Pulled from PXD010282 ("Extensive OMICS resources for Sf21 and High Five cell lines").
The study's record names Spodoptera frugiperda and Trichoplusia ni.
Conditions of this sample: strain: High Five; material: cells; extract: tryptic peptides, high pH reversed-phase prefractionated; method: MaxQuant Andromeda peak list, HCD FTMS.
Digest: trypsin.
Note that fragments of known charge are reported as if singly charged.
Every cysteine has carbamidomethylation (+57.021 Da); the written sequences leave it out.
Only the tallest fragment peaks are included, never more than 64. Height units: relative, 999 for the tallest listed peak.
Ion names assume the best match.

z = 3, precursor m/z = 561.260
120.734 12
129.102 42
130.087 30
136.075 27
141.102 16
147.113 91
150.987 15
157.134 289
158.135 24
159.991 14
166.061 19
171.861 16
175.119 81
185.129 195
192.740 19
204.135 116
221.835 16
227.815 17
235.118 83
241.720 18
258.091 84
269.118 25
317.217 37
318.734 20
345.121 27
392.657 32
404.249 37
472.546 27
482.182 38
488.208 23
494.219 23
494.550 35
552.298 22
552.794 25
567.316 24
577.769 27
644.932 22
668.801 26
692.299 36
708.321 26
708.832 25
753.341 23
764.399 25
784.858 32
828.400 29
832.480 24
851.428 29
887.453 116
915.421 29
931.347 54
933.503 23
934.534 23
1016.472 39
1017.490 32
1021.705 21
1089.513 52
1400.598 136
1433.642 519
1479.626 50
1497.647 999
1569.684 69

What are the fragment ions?
ion	m/z
y1	147.11
y2	204.14
y3	317.22
y4	404.25
y5	567.32
y7	828.40
y8	915.42
y9	1016.47
y12	1400.60
y13	1497.65
y14(2+)	784.86
b2	185.13
y1-H2O	129.10
y1-NH3	130.09
y7-CH4SO	764.40
y8-CH4SO	851.43
y12-NH3(2+)	692.30
y13-CH4SO	1433.64
y13-H2O	1479.63
a2	157.13
internal PC	258.09
internal PCS	345.12
internal PCSH	482.18
imm Y	136.08

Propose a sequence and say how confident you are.
1. IAPCSHTSNM[+15.9949]YSLGK, 99%

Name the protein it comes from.
Exportin-1 (LOC113497767, A0A7E5VYT2, Trichoplusia ni), residues 377 to 391.